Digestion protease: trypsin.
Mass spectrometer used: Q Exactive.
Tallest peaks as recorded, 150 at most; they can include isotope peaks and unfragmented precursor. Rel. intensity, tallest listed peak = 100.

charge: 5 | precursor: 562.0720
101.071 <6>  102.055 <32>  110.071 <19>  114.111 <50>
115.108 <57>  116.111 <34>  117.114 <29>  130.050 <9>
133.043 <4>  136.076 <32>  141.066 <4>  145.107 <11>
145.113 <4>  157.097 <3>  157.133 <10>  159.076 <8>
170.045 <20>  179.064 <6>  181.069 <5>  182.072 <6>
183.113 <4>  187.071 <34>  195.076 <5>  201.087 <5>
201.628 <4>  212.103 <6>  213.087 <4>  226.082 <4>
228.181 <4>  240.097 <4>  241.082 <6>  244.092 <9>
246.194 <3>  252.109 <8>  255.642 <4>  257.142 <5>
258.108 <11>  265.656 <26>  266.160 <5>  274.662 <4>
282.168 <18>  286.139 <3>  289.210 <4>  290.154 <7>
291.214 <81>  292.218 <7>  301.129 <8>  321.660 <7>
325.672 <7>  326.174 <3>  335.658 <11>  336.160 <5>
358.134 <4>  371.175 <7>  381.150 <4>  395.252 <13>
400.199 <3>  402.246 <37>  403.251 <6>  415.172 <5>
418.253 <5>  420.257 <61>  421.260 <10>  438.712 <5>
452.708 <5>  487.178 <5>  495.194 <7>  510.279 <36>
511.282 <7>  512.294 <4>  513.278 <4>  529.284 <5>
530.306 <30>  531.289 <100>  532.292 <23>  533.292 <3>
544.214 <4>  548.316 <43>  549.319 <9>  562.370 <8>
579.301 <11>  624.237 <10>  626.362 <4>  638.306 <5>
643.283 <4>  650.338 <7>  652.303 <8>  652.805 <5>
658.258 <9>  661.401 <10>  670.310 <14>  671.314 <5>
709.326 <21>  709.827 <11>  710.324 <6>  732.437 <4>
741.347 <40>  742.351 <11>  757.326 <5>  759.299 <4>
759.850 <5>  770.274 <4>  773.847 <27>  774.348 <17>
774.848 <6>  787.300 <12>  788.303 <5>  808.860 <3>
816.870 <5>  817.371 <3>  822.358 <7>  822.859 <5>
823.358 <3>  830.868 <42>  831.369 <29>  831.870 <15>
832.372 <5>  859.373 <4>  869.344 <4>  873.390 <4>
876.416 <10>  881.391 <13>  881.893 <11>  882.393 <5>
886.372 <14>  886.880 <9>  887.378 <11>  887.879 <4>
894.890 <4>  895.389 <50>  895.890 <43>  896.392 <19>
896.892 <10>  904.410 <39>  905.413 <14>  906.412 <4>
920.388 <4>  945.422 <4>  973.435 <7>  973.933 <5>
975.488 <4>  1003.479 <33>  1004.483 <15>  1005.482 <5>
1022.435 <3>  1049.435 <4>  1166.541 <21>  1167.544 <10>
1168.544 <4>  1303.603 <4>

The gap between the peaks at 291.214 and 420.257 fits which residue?
gap=129.043; residue=glutamate (E); residue mass=129.043

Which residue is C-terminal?
K, lysine.

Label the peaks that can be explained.
101.071: immonium Q; 102.055: immonium E; 110.071: immonium H; 114.111: reporter; 115.108: reporter; 116.111: reporter; 117.114: reporter; 133.043: immonium C(cam); 136.076: immonium Y; 157.097: int. VG; 159.076: int. GE-CO; 187.071: int. GE; 201.087: int. EA; 201.628: y_2-H2O++; 226.082: int. NE-H2O; 240.097: int. QE-H2O; 244.092: int. NE; 252.109: int. HN; 255.642: b_3++; 258.108: int. QE; 265.656: y_3-H2O++; 266.160: y_3-H2O++ iso1; 274.662: y_3++; 282.168: b_1; 286.139: int. EVG; 291.214: y_1; 292.218: y_1 iso1; 301.129: int. YH; 335.658: b_4++; 336.160: b_4++ iso1; 358.134: int. NEN; 371.175: b_5++; 381.150: int. HNE; 395.252: b_2; 400.199: int. VYH; 402.246: y_2-H2O; 403.251: y_2-H2O iso1; 415.172: int. YHN; 420.257: y_2; 421.260: y_2 iso1; 452.708: b_6++; 487.178: int. NENE; 495.194: int. HNEN; 510.279: b_3; 511.282: b_3 iso1; 530.306: y_3-H2O; 531.289: y_3-NH3; 532.292: y_3-NH3 iso1; 533.292: y_3-NH3 iso2; 544.214: int. YHNE; 548.316: y_3; 549.319: y_3 iso1; 652.303: b_9++; 652.805: b_9++ iso1; 661.401: y_4; 670.310: b_4; 671.314: b_4 iso1; 709.326: b_10++; 709.827: b_10++ iso1; 710.324: b_10++ iso2; 732.437: y_5; 741.347: b_5; 742.351: b_5 iso1; 773.847: b_11++; 774.348: b_11++ iso1; 774.848: b_11++ iso2; 822.358: b_12-NH3++; 822.859: b_12-NH3++ iso1; 823.358: b_12-NH3++ iso2; 830.868: b_12++; 831.369: b_12++ iso1; 831.870: b_12++ iso2; 832.372: b_12++ iso3; 876.416: a_6; 895.389: b_13++; 895.890: b_13++ iso1; 896.392: b_13++ iso2; 896.892: b_13++ iso3; 904.410: b_6; 905.413: b_6 iso1; 906.412: b_6 iso2; 973.435: b_15++; 973.933: b_15++ iso1; 975.488: a_7; 1003.479: b_7; 1004.483: b_7 iso1; 1005.482: b_7 iso2; 1166.541: b_8; 1167.544: b_8 iso1; 1168.544: b_8 iso2; 1303.603: b_9

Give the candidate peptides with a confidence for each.
[iTRAQ4plex]-HIDC[Carbamidomethyl]AYVYHNENEVGEAIQEK[iTRAQ4plex]
Probability correct: 99%

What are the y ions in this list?
y1, y2, y3, y4 and y5.

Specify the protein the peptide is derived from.
Aldo-keto reductase family 1 member B7 (Akr1b7, P21300), residues 42 to 62.